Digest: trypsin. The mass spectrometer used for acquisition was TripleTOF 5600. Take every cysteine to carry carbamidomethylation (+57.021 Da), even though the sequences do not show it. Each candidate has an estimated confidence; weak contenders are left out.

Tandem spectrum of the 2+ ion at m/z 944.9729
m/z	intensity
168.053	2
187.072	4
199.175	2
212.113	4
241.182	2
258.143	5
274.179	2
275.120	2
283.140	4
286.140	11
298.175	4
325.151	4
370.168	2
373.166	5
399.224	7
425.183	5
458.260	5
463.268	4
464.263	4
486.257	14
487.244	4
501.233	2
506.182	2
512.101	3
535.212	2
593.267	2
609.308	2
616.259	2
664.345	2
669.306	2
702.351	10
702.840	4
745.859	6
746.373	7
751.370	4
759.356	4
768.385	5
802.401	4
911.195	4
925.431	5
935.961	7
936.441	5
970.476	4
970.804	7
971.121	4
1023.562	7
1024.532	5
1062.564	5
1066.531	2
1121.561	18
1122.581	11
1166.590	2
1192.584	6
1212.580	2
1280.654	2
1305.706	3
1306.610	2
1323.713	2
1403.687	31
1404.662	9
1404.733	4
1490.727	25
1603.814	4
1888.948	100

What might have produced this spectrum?
  DAVISPNAPVSSAAALT[Phospho]PK, probability 0.99

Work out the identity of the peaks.
425.18 (y3), 609.31 (y5), 751.37 (y7), 925.43 (y9), 1121.56 (y11), 1192.58 (y12), 1403.69 (y14), 702.35 (y14++), 1490.73 (y15), 745.86 (y15++), 1603.81 (y16), 802.40 (y16++), 187.07 (b2), 286.14 (b3), 399.22 (b4), 486.26 (b5), 768.39 (b8), 1280.65 (b14), 1305.71 (y14-H3PO4), 258.14 (a3), 458.26 (a5), 935.96 (p-H2O++), 1888.95 (p), 283.14 (int(PNA)), 298.18 (int(ISP))

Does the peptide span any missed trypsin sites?
No missed cleavages.